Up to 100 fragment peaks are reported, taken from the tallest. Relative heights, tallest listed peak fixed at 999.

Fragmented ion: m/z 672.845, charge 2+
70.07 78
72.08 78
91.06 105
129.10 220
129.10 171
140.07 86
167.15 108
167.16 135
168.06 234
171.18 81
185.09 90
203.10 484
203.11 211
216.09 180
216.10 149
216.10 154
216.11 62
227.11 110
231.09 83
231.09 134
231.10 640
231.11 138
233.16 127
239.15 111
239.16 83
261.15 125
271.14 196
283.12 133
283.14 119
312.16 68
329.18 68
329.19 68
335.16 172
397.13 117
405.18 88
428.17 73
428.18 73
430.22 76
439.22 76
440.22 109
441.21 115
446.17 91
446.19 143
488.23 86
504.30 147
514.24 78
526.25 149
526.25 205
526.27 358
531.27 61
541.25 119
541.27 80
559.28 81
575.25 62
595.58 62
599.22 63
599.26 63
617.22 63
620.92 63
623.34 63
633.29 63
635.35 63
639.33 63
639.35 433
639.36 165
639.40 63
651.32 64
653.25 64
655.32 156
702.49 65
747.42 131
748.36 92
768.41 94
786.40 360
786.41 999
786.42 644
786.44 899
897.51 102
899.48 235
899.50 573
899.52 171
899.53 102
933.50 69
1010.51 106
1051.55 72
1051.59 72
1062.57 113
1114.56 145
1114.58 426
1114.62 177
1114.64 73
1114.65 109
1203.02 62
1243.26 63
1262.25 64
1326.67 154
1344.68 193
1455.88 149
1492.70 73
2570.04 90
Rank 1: TESQIFISRTY (0.99)
Modifications: none; Formula: C60H93N15O20; Theoretical neutral mass: 1343.6721 Da; Bond coverage: 7 of 10; Protein: Rab GDP dissociation inhibitor beta (GDI2, P50395); Location: 394-404
Matched peaks: [(283.12, "y2"), (439.22, "y3"), (526.27, "y4"), (639.35, "y5"), (786.41, "y6"), (899.50, "y7"), (1114.58, "y9"), (231.10, "b2"), (446.19, "b4"), (1062.57, "b9"), (768.41, "y6-H2O"), (1010.51, "y8-NH3"), (428.18, "b4-H2O"), (541.25, "b5-H2O"), (203.10, "a2"), (1344.68, "prec"), (329.18, "int. SQI"), (504.30, "int. FISR")]

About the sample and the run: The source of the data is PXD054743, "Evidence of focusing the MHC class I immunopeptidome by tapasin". Species: Homo sapiens. Experimental condition: strain: LCL 721.220; material: B-lymphoblast cell line; genotype: HLA-B*44:02 with tapasin; extract: MHC class I immunoaffinity purified peptides, acid eluted; fraction: 6. Protease treatment was omitted before the peptides were measured. The data come from TripleTOF 5600.